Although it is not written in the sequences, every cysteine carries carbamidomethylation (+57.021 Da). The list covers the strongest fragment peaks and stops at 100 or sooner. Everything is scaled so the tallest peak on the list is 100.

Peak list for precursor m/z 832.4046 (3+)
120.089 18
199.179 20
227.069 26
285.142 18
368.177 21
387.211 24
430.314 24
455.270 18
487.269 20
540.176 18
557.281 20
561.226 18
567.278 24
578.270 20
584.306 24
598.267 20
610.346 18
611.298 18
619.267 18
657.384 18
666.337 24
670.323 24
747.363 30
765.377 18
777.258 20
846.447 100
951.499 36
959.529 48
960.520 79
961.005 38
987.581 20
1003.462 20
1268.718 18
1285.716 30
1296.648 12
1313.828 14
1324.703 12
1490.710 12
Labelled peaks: 227.069 b2-H2O, 846.447 y8, 951.499 y18-H2O++, 959.529 y9, 960.520 y18++, 1268.718 y12-NH3, 1285.716 y12
Proposed sequence: EDDESPGLYGFLNVIVHSATGFK [0.60]

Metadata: The biological material was derived from Homo sapiens. Sample details: material: induced pluripotent stem cells; strain: 32R1-P32. The protease used was trypsin. Acquisition was done on TripleTOF 5600.